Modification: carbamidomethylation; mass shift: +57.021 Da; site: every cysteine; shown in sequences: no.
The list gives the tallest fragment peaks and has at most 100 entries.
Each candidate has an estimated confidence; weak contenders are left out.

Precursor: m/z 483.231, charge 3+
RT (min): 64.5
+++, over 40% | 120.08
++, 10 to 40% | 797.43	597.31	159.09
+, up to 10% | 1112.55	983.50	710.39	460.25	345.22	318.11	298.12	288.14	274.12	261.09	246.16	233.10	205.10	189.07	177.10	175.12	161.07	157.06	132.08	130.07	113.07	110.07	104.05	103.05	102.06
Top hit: FGMEWSLHDVAR
Chance of being right: 0.99
Molecular formula: C65H94N18O18S | Monoisotopic mass: 1446.6714 Da | Bonds covered: 10 of 11 | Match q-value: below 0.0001 | Source protein: Formyltetrahydrofolate deformylase (purU, A0ACD4B4R7) | Residues the ladder does not order: F1-G2
Peak identities: 102.06 immonium E, 104.05 immonium M, 110.07 immonium H, 120.08 immonium F, 159.09 immonium W, 161.07 int GM-CO, 175.12 y1, 177.10 a2, 189.07 int GM, 205.10 b2, 233.10 int ME-CO, 246.16 y2, 261.09 int ME, 274.12 int WS, 318.11 int GME, 345.22 y3, 460.25 y4, 597.31 y5, 710.39 y6, 797.43 y7, 983.50 y8, 1112.55 y9

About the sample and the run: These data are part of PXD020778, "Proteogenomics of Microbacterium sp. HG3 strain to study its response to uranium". Sample species: Microbacterium sp. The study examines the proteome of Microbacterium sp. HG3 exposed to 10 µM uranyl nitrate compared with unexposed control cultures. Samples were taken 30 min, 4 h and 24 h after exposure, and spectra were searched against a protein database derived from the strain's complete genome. The enzyme used for digestion was trypsin. Instrument used: Q Exactive HF.